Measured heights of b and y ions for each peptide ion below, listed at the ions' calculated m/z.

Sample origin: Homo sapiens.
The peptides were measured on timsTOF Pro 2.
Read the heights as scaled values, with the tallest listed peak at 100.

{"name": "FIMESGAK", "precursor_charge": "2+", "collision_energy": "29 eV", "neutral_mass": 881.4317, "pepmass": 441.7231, "mz_values": [275.1714,362.2034,491.2460,521.2429,622.2865,735.3705,736.3334], "intensity_values": [45,24,33,16,100,17,13], "ann": ["y3","y4","y5","b4","y6","y7","b7"]}

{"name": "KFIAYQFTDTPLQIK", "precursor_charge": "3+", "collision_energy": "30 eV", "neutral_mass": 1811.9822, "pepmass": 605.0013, "mz_values": [389.2547,458.2609,598.3923,623.3552,699.4399,751.4138,814.4669,898.4822,915.5146,1215.6045], "intensity_values": [72,93,85,67,86,76,100,38,69,71], "ann": ["b3","y8^2+","y5","b5","y6","b6","y7","b7","y8","b10"]}

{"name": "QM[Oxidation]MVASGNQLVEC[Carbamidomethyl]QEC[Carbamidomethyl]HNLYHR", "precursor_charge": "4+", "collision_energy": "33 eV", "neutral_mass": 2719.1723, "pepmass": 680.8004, "mz_values": [407.1418,506.2101,564.7538,577.2473,628.7831,664.2793,708.7984,721.3008,773.3197,822.8539,835.3437,879.3959], "intensity_values": [38,100,97,54,65,28,80,64,51,75,41,83], "ann": ["b3","b4","y8^2+","b5","y9^2+","b6","y10^2+","b7","y11^2+","y12^2+","b8","y13^2+"]}

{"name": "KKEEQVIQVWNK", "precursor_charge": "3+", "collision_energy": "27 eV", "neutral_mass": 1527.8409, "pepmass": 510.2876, "mz_values": [261.1557,371.7083,428.2504,447.2350,492.2797,541.8138,546.3035,643.3409,674.3621,691.8750,742.4094,787.4461,855.4935,886.5145], "intensity_values": [56,76,65,58,62,63,100,73,57,68,61,35,36,22], "ann": ["y2","b6^2+","b7^2+","y3","b8^2+","b9^2+","y4","b5","y5","b11^2+","b6","y6","b7","y7"]}

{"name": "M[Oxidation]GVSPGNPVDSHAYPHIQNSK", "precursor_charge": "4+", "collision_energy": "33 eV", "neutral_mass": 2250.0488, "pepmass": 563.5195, "mz_values": [304.1326,348.1877,391.1646,412.2247,476.2463,493.7563,545.2388,589.3304,597.8044,633.2826,641.3204,659.2817,698.8339,726.3893,748.3680,756.3345,796.8944,823.4421,853.9159,882.4266,930.9530,986.5054,1057.5425], "intensity_values": [32,55,85,94,46,67,26,100,37,97,44,79,43,46,42,37,52,36,50,39,46,26,28], "ann": ["b3","y3","b4","y7^2+","y4","y8^2+","b6","y5","y10^2+","b13^2+","y11^2+","b7","y12^2+","y6","y13^2+","b8","y14^2+","y7","y15^2+","y16^2+","y17^2+","y8","y9"]}

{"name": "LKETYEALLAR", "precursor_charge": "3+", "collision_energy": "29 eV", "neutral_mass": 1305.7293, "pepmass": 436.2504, "mz_values": [236.6657,246.1561,318.1736,359.2401,371.2289,472.2766,472.3242,543.3613,635.3399,672.4039,764.3825,835.4196,835.4672,936.5149,948.5037], "intensity_values": [61,17,30,49,38,73,100,54,9,61,31,58,35,48,36], "ann": ["y4^2+","y2","b5^2+","y3","b3","b4","y4","y5","b5","y6","b6","b7","y7","y8","b8"]}